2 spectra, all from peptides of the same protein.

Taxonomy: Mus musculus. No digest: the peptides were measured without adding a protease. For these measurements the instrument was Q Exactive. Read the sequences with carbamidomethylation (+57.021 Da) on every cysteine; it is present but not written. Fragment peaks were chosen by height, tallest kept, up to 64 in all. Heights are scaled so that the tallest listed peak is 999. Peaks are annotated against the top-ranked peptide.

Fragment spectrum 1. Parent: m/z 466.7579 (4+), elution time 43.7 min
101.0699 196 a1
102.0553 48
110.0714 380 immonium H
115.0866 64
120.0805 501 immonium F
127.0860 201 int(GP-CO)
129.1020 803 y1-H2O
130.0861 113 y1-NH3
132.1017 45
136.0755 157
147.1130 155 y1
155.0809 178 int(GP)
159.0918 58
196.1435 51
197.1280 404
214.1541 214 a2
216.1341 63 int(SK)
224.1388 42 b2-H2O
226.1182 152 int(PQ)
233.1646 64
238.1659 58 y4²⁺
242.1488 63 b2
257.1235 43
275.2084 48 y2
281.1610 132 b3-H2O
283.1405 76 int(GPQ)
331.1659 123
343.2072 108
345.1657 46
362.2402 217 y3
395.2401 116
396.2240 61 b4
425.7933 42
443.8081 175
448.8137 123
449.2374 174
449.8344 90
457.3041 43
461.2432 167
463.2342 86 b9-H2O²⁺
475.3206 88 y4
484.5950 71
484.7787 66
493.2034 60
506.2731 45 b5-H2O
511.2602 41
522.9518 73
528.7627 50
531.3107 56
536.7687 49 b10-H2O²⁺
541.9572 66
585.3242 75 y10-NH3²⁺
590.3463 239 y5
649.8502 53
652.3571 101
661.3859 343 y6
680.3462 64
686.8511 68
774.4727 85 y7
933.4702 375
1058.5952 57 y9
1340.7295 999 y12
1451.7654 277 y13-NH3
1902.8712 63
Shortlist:
1. QLGPQGPQHFIADLSKK, 0.99

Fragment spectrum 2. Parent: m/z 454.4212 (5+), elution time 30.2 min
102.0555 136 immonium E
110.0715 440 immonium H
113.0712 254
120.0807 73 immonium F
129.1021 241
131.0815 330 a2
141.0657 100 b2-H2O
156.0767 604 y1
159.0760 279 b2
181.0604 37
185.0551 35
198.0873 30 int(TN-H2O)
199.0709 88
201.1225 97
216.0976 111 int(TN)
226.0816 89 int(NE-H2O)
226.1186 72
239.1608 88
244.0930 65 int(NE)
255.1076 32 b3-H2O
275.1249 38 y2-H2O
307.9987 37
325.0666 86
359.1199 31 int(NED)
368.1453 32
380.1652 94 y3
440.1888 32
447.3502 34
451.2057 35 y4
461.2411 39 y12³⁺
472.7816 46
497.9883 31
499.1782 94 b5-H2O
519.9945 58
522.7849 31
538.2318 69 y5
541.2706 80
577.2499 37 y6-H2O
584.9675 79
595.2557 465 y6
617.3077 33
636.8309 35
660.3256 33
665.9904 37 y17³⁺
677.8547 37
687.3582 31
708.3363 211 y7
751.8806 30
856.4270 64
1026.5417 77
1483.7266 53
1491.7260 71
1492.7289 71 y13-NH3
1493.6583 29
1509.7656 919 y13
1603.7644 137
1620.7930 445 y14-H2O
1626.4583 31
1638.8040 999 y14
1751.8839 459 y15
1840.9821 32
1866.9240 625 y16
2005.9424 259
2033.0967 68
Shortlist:
1. GTNEDLEQRQFNKLGSASHH, 0.99

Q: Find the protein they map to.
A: Gastrin (Gast, P48757).

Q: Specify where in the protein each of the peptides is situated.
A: GTNEDLEQRQFNKLGSASHH (37-56), QLGPQGPQHFIADLSKK (59-75).

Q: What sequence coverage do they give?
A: Sequence coverage: 37/101 residues, 37%.